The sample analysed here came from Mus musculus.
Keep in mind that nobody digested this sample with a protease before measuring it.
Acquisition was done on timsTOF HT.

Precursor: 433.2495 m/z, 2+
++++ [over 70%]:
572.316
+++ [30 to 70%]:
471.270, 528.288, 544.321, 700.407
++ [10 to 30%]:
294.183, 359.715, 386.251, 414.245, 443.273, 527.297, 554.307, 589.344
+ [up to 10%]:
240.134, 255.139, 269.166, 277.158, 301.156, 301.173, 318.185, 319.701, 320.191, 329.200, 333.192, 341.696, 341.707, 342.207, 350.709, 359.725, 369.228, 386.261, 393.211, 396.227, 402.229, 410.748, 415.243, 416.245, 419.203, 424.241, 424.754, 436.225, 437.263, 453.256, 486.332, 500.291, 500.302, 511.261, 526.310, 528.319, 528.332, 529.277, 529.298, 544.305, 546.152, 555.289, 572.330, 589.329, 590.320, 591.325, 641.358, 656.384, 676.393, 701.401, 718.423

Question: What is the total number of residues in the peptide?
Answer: It has 8 residues.

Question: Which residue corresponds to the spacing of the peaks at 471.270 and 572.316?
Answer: Taking the difference yields 101.046, in agreement with threonine (T), residue mass 101.048.

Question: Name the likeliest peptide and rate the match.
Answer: RGSIGTKF (high, 95%)

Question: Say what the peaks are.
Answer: {"y2": 294.183, "b4": 414.245, "b5": 471.270, "b6": 572.316, "b7": 700.407, "b7(2+)": 350.709, "y2-17": 277.158, "b5-18": 453.256, "b6-18": 554.307, "b6-17": 555.289, "b7-18(2+)": 341.707, "a4": 386.251, "a5": 443.273, "a6": 544.321, "prec-18(2+)": 424.241}

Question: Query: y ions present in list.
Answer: y2.

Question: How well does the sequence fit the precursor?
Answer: The calculated m/z comes out at 433.2482, for an error of +3.1 ppm.

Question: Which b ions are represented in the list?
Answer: b4, b5, b6 and b7.